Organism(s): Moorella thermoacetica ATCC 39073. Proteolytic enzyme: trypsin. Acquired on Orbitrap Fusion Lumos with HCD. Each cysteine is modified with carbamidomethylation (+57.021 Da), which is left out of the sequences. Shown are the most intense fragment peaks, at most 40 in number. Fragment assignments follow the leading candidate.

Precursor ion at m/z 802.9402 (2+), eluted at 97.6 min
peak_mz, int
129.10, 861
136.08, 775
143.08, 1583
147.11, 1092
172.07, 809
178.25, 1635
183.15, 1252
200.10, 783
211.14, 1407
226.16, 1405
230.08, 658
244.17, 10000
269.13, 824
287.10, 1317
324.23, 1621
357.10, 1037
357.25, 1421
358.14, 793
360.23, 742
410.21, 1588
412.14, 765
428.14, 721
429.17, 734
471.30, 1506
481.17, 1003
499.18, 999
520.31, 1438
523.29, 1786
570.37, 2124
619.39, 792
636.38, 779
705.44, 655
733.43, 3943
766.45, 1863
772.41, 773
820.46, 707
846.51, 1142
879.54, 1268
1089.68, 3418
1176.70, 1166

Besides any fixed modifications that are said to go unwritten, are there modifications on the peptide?
No modifications to list.

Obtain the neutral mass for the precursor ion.
M = (m/z − 1.00728) × 2 = 1603.866 Da.

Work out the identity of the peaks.
147.11,y(1) +K
244.17,y(2) +P
357.25,y(3) +I
520.31,y(4) +Y
619.39,y(5) +V
766.45,y(6) +F
879.54,y(7) +I
1089.68,y(9) +PI
1176.70,y(10) +S
143.08,b(2) +AA
200.10,b(3) +G
429.17,b(5) +ND
129.10,y(1)-H2O
226.16,y(2)-H2O
412.14,b(5)-NH3
499.18,b(6)-NH3
172.07,int(GN)
183.15,int(PI-CO)
211.14,int(PI)
230.08,int(ND)
287.10,int(GND)
324.23,int(PII)
358.14,int(AGND)
360.23,int(IFV)
410.21,int(FVY)
471.30,int(PIIF)
523.29,int(IFVY)
570.37,int(PIIFV)
733.43,int(PIIFVY)
136.08,imm. Y

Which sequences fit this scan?
AAGNDSPIIFVYIPK - 99%

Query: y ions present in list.
y1, y2, y3, y4, y5, y6, y7, y9 and y10.